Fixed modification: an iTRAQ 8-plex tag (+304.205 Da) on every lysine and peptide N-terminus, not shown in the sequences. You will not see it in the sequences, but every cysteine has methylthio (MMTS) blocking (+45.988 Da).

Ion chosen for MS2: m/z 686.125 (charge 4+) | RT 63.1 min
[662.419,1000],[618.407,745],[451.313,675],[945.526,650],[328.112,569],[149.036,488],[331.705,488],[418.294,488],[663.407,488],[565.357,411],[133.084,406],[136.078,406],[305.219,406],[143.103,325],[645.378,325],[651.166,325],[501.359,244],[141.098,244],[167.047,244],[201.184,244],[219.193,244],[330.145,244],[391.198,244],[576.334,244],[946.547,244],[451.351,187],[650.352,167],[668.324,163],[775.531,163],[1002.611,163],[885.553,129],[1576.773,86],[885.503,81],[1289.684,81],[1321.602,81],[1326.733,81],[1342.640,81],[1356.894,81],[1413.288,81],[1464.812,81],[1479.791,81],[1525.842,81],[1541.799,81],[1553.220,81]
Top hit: LTVPDDIAANCIYLNIPNK, secure
PTMs: only the fixed ones | Elemental formula: C108[13C]14H201N29[15N]2O35S2 | Monoisotopic mass: 2740.4753 Da | Backbone bonds with an ion: 9 of 18 | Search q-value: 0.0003 | Source protein: N(G),N(G)-dimethylarginine dimethylaminohydrolase 1 (DDAH1, O94760) | Location: 212-230
Annotated peaks:
451.31,y1
565.36,y2
662.42,y3
331.71,y3++
1002.61,y6
1541.80,y10
418.29,b1
618.41,b3
945.53,b6
1576.77,b12
645.38,y3-NH3
328.11,int. PDD
136.08,immonium Y

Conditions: Species: Homo sapiens. Experimental condition: strain: Calu-3; material: cells. The proteins had been digested by trypsin. Recorded on TripleTOF 5600.